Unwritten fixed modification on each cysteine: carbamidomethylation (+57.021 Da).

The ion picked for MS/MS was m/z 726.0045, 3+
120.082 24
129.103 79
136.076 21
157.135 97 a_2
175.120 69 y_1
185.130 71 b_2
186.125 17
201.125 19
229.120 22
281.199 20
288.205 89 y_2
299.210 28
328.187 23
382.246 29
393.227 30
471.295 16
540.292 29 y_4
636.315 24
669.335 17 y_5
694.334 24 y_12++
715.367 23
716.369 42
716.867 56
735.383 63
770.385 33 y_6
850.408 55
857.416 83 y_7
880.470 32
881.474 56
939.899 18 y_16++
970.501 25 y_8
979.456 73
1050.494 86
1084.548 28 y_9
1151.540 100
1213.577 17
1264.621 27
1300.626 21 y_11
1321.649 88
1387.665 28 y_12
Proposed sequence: ALIDSCESSENLSTEHDIR
Certainty: very strong, 99%
Elemental formula: C87H142N26O37S
Calculated mass: 2174.9750 Da
Precursor error: +7.7 ppm
Share of listed intensity explained: 37%
Backbone bonds with an ion: 12 of 18
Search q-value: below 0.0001
Order not fixed by the main ion series: A1-L2, D4-E7, S9-E10, H16-D17

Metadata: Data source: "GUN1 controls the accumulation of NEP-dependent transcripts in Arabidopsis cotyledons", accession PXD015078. The biological material was derived from Arabidopsis thaliana. Conditions of this sample: strain: Col-0; genotype: wild type; material: seedlings (cotyledons); treatment: lincomycin; time: 6 days after sowing; extract: soluble protein fraction. Digest: trypsin. Tandem mass spectra were obtained on Q Exactive.